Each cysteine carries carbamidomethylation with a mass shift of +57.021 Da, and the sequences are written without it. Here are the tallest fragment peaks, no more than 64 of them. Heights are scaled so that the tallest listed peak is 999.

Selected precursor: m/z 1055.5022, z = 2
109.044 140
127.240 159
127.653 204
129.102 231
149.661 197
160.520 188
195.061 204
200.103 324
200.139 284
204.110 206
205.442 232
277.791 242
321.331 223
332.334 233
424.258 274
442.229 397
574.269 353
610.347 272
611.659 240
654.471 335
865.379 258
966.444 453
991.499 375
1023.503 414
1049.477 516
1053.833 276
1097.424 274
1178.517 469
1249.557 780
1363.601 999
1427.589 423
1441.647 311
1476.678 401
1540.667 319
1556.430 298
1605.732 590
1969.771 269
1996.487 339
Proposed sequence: KAQLEINAEM[Oxidation]TYQNGNNR (90%)
Mods: oxidation on M10
Explained intensity: 47%
Bonds covered: 6 of 17
What each peak is:
m/z 200.139: b2
m/z 424.258: b4-NH3
m/z 574.269: y5
m/z 865.379: y7
m/z 966.444: y8
m/z 1023.503: p-CH4SO^2
m/z 1049.477: y9-CH4SO
m/z 1178.517: y10-CH4SO
m/z 1249.557: y11-CH4SO
m/z 1363.601: y12-CH4SO
m/z 1427.589: y12
m/z 1476.678: y13-CH4SO
m/z 1540.667: y13

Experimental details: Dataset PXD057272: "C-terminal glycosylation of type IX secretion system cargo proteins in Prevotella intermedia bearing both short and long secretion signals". The specimen is from Prevotella intermedia ATCC 25611 = DSM 20706. Sample details: strain: ATCC 25611; medium: brain-heart infusion and tryptic soy broth with hemin, vitamin K and cysteine; time: 24 h growth. The peptides result from digestion with trypsin. Instrument | Orbitrap Fusion Lumos.